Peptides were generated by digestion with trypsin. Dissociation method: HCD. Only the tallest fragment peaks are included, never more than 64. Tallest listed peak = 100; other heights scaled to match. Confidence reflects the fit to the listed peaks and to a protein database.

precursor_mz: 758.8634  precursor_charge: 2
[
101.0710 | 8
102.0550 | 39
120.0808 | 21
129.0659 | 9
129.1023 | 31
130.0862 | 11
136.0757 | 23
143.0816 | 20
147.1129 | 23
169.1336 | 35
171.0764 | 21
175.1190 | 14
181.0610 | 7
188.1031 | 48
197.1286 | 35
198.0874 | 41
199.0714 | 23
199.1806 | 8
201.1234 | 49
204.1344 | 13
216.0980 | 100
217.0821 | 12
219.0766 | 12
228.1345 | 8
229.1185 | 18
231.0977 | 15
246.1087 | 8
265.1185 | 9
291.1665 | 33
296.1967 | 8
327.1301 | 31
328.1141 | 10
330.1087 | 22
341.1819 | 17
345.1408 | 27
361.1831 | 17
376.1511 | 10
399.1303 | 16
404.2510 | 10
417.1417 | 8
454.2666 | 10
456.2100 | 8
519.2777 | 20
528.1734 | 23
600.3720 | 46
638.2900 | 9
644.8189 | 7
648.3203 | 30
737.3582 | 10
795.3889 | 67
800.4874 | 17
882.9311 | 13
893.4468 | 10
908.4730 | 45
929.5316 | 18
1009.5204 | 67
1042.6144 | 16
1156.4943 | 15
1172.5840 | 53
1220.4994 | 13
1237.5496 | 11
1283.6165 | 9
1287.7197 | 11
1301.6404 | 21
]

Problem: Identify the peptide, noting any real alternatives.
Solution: NTEYTLFES(+27.99)ISGK
Probability correct: 90%

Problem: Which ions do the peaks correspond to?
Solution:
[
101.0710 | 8 [unassigned]
102.0550 | 39 [Imm-E]
120.0808 | 21 [Imm-F]
129.0659 | 9 [unassigned]
129.1023 | 31 [y1-H2O]
130.0862 | 11 [y1-NH3]
136.0757 | 23 [Imm-Y]
143.0816 | 20 [unassigned]
147.1129 | 23 [y1]
169.1336 | 35 [unassigned]
171.0764 | 21 [unassigned]
175.1190 | 14 [unassigned]
181.0610 | 7 [unassigned]
188.1031 | 48 [a2]
197.1286 | 35 [unassigned]
198.0874 | 41 [b2-H2O]
199.0714 | 23 [b2-NH3]
199.1806 | 8 [unassigned]
201.1234 | 49 [internal IS]
204.1344 | 13 [y2]
216.0980 | 100 [b2]
217.0821 | 12 [unassigned]
219.0766 | 12 [unassigned]
228.1345 | 8 [unassigned]
229.1185 | 18 [internal S(+27.99)I]
231.0977 | 15 [internal TE]
246.1087 | 8 [unassigned]
265.1185 | 9 [internal YT]
291.1665 | 33 [y3]
296.1967 | 8 [unassigned]
327.1301 | 31 [b3-H2O]
328.1141 | 10 [b3-NH3]
330.1087 | 22 [unassigned]
341.1819 | 17 [unassigned]
345.1408 | 27 [b3]
361.1831 | 17 [unassigned]
376.1511 | 10 [unassigned]
399.1303 | 16 [unassigned]
404.2510 | 10 [y4]
417.1417 | 8 [unassigned]
454.2666 | 10 [unassigned]
456.2100 | 8 [unassigned]
519.2777 | 20 [y5]
528.1734 | 23 [unassigned]
600.3720 | 46 [unassigned]
638.2900 | 9 [unassigned]
644.8189 | 7 [unassigned]
648.3203 | 30 [y6]
737.3582 | 10 [unassigned]
795.3889 | 67 [y7]
800.4874 | 17 [unassigned]
882.9311 | 13 [unassigned]
893.4468 | 10 [unassigned]
908.4730 | 45 [y8]
929.5316 | 18 [unassigned]
1009.5204 | 67 [y9]
1042.6144 | 16 [unassigned]
1156.4943 | 15 [unassigned]
1172.5840 | 53 [y10]
1220.4994 | 13 [unassigned]
1237.5496 | 11 [unassigned]
1283.6165 | 9 [y11-H2O]
1287.7197 | 11 [unassigned]
1301.6404 | 21 [unassigned]
]

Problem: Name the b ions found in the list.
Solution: b2 and b3.

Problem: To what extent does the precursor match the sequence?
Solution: m/z (calc) = 758.8619; error = +1.9 ppm.